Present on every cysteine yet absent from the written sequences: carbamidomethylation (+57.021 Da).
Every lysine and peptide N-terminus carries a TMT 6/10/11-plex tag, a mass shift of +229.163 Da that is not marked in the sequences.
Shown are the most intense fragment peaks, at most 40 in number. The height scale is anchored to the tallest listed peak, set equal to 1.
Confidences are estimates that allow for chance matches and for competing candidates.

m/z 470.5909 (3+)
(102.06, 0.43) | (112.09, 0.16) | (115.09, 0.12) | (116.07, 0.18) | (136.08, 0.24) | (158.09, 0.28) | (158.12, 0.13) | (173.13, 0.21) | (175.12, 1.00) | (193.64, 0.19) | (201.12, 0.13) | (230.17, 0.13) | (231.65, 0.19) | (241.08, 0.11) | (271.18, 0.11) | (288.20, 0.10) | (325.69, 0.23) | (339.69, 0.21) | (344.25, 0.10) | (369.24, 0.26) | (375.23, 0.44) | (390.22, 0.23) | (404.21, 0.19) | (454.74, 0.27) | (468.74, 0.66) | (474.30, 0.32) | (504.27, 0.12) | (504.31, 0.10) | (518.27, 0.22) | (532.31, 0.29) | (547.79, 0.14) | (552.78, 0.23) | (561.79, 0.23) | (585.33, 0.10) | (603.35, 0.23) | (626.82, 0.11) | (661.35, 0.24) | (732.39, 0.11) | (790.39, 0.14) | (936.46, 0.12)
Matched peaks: 175.12 -> y1 | 288.20 -> y2 | 375.23 -> y3 | 474.30 -> y4 | 603.35 -> y5 | 732.39 -> y6 | 193.64 -> b1^2+ | 339.69 -> b3^2+ | 404.21 -> b4^2+ | 936.46 -> b5 | 468.74 -> b5^2+ | 518.27 -> b6^2+ | 561.79 -> b7^2+ | 158.09 -> y1-NH3 | 271.18 -> y2-NH3 | 585.33 -> y5-H2O | 532.31 -> b2-NH3 | 661.35 -> b3-NH3 | 790.39 -> b4-NH3 | 552.78 -> b7-H2O^2+ | 173.13 -> SL-CO internal | 201.12 -> SL internal | 102.06 -> immonium E | 112.09 -> immonium R-NH3 | 136.08 -> immonium Y | 230.17 -> tag ion
Ranking: {"RYEEEVSLR": 0.99}
Mods: only the fixed ones; Calculated mass: 1408.7513 Da; Share of listed intensity explained: 75%; Precursor neutral mass: 1408.751 Da

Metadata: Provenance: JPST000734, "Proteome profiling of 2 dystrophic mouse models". The sample material stems from Mus musculus. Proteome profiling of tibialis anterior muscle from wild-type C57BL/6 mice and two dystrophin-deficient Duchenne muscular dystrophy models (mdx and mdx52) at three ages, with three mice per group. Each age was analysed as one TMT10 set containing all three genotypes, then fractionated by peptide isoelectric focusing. Experimental condition: strain: C57BL/6 background; material: tibialis anterior muscle; health: mixed: healthy and Duchenne muscular dystrophy models; multiplexed genotypes: wild type, mdx, mdx52 (3 mice each); fraction: IEF fraction 66. enzyme=trypsin. Instrument = Q Exactive; fragmentation = HCD.